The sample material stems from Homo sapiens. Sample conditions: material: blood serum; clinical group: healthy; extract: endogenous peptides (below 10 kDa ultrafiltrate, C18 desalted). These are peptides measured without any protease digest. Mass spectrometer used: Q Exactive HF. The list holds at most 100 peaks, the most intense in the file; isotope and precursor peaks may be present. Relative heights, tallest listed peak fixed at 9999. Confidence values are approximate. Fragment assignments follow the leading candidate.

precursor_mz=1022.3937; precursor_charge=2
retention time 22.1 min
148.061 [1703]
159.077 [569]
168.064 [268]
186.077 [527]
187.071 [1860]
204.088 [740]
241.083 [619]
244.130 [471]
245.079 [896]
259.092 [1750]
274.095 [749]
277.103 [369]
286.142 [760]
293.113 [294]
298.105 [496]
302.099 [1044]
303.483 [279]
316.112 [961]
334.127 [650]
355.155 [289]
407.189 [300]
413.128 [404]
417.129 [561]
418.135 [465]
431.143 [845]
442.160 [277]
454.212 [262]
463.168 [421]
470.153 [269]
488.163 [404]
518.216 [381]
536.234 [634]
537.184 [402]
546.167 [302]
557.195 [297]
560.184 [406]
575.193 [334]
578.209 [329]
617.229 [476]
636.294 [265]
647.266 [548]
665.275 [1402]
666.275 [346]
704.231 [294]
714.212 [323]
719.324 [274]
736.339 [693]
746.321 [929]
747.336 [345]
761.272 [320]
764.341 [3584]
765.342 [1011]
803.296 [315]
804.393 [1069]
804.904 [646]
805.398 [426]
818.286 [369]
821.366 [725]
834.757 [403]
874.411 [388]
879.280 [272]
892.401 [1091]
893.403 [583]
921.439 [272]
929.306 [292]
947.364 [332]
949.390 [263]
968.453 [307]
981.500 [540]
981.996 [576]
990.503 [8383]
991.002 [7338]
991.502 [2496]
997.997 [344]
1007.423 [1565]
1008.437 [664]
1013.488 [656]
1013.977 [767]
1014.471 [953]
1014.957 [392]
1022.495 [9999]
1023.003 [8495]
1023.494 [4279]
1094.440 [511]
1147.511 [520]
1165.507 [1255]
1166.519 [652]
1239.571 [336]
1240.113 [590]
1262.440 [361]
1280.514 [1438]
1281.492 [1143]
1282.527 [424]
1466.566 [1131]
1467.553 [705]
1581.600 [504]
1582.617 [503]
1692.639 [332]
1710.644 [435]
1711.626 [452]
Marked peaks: y1 +E (148.06), y2 +E (277.10), y3 +G (334.13), y4 +E (463.17), y5 +D (578.21), y8 +DGE (879.28), b2 +KD (244.13), b3 +Y (407.19), b4 +E (536.23), b5 +E (665.28), b6 +V (764.34), b7 +G (821.37), b8 +A (892.40), b9 +D (1007.42), b10 +S (1094.44), b11 +A (1165.51), b12 +D (1280.51), b14 +GE (1466.57), b15 +D (1581.60), b16 +E (1710.64), y2-H2O (259.09), y3-H2O (316.11), y5-H2O (560.18), y13-H2O (1262.44), b4-H2O (518.22), b5-H2O (647.27), b6-H2O (746.32), b6-NH3 (747.34), b8-H2O (874.41), b11-H2O (1147.51), b16-H2O (1692.64), a6 (736.34), SA internal (159.08), AD internal (187.07), ED internal (245.08), EVG internal (286.14), YE internal (293.11), DGE internal (302.10), DGED internal (417.13), GEDE internal (431.14), DYEE internal (537.18), b5 iso1 (666.28), b6 iso1 (765.34), b8 iso1 (893.40), b9 iso1 (1008.44), b11 iso1 (1166.52), b14 iso1 (1467.55), b15 iso1 (1582.62), b16 iso1 (1711.63)
Candidates:
1) KDYEEVGADSADGEDEGEE (99%)
Elemental formula: C81H118N20O42
Monoisotopic mass: 2042.7712 Da
Precursor error: +0.8 ppm
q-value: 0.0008
From protein: Tubulin alpha-1C chain (TUBA1C, Q9BQE3)
Organism: Homo sapiens
Residues the ladder does not order: K1-D2, G13-E14